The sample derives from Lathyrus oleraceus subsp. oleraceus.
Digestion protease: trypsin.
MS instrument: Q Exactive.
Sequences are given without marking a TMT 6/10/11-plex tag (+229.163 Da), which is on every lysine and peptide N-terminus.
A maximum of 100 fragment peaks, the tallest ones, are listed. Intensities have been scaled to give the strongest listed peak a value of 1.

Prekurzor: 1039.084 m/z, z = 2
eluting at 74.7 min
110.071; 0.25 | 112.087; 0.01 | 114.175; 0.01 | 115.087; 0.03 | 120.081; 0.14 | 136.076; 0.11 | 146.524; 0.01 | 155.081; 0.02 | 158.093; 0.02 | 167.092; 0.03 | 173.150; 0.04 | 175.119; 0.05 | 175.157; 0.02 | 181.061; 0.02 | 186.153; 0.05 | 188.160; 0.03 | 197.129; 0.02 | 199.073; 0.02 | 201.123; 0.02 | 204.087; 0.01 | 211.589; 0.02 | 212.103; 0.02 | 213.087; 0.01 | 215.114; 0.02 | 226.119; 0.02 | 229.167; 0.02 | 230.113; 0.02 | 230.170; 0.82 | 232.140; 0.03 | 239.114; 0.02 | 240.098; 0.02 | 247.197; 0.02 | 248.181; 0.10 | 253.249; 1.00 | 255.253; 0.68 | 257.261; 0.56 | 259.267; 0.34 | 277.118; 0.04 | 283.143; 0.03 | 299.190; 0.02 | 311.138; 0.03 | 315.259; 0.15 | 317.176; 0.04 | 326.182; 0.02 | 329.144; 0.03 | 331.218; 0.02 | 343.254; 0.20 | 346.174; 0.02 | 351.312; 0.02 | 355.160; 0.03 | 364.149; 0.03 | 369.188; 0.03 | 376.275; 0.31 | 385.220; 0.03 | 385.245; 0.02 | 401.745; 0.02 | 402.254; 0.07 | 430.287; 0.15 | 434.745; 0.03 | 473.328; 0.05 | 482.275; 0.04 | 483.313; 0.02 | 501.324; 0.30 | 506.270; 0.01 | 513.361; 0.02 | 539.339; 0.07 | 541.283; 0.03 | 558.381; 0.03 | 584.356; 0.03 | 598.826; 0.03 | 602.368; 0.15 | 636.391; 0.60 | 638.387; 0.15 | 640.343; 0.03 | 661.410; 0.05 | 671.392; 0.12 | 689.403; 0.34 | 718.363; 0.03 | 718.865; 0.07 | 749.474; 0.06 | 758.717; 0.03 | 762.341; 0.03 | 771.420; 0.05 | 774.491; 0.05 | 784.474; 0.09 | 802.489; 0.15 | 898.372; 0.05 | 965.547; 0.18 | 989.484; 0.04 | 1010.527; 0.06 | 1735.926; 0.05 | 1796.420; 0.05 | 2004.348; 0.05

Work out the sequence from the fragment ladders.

At charge 2+, a precursor m/z of 1039.084 gives a neutral mass of 2076.153 Da.

y series (read from the C-terminus; start 19.018, water plus a proton):
y1 376.275: +357.257 = K(+229.16)
y2 539.339: +163.064 = Y
y3 636.391: +97.052 = P
y4 749.474: +113.083 = L/I
From the end of the y ladder to the whole peptide (MH+): 1327.69 = a gap, not read here

The b series is read from the N-terminus and starts from a proton (1.007):
b1 343.254: +342.247 = L/I with the terminal +229.16
b2 430.287: +87.033 = S
b3 501.324: +71.037 = A
b4 602.368: +101.044 = T
b5 689.403: +87.035 = S
b6 802.489: +113.086 = L/I
b7 965.547: +163.058 = Y

The complement of y 749.474 lies 363.15 from b 965.547: a gap, not read here

What the steps support is LSATSLY[363.15 Da]LPYK; they leave the rest open. L = Leu or Ile.

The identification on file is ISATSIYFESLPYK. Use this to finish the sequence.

363.15 Da is FES, whose residues add up to 363.143.
Whole peptide: calculated 2076.155 Da, measured 2076.153.

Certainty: 99%
Fragment matches:
120.081,Imm-F
136.076,Imm-Y
230.170,tag ion
315.259,a1+
343.254,b1+
364.149,int FES
376.275,y1+
430.287,b2+
473.328,a3+
483.313,b3-H2O+
501.324,b3+
539.339,y2+
584.356,b4-H2O+
602.368,b4+
636.391,y3+
661.410,a5+
671.392,b5-H2O+
689.403,b5+
749.474,y4+
774.491,a6+
784.474,b6-H2O+
802.489,b6+
965.547,b7+